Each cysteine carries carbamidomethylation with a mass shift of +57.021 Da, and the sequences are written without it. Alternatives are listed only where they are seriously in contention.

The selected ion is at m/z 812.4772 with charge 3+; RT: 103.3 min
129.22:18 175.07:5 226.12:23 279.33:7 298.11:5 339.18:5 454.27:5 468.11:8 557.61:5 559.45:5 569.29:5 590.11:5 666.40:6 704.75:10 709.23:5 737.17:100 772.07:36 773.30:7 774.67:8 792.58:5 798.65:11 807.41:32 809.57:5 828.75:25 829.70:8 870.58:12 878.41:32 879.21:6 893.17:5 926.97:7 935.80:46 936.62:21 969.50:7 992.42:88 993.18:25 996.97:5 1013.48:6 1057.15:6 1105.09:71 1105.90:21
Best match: [Carbamyl]-AIPKIDVLPVQGINVYDILRR (confidence 0.65) or AIPK[Carbamyl]IDVLPVQGINVYDILRR (confidence 0.05) or anything else (confidence 0.30)
Matched peaks, assuming the first:
737.17 y(19)+++
992.42 y(17)++
1105.09 y(19)++
935.80 y(16)++
772.07 y(13)++
878.41 y(15)++
828.75 y(14)++
704.75 y(18)+++
774.67 y(20)+++
279.33 y(4)++
557.61 y(4)+
175.07 y(1)+

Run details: Taxonomy: Methylorubrum extorquens PA1. Sample details: strain: PA1; material: bacterial cells. The enzyme used for digestion was trypsin. Fragment spectra were generated by HCD and measured on Orbitrap Fusion. The fragment scans are low resolution (about ±0.5 m/z).